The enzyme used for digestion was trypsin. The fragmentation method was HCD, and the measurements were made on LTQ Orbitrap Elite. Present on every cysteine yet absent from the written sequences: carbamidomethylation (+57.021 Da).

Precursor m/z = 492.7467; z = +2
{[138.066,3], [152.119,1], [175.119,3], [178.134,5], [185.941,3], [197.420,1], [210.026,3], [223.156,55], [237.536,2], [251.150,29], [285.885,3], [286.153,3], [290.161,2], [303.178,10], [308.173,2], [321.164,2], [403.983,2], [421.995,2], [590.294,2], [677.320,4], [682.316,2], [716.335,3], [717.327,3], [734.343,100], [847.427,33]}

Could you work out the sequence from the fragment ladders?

Converting the precursor at m/z 492.7467 (2+) to neutral mass gives 983.479 Da.

Series: y; read from: C-terminus; start: water plus a proton (19.018):
y1 175.119: +156.101 = R
y2 303.178: +128.059 = Q
y(n) 590.294: +287.116 = maybe T + W; order not shown
y(n) 677.320: +87.026 = S
y(n) 734.343: +57.023 = G
y(n) 847.427: +113.084 = L/I
From the final y ion to the whole peptide (MH+): 137.06 = H

Reading from the N-terminal end, the b series starts at a proton (1.007):
b2 251.150: +250.143 = maybe H + L/I; order not shown
b3 308.173: +57.023 = G
b(n) 682.316: +374.143 = a gap, not read here
Last b ion to MH+ minus water: 284.16 = maybe Q + R; order not shown

Partial sequence: HLGS[gap 287.116]QR. Mass does not tell L from I, so L stands for either.

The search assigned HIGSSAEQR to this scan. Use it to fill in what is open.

- SAE: calculated 287.112, observed 287.116
The whole peptide comes to 983.478 Da, against 983.479 measured.

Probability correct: 99%
Assignments: y1 175.119 | y2 303.178 | y5 590.294 | y6 677.320 | y7 734.343 | y8 847.427 | b2 251.150 | b3 308.173 | b7 682.316 | y2-NH3 286.153 | y7-H2O 716.335 | b3-H2O 290.161 | a2 223.156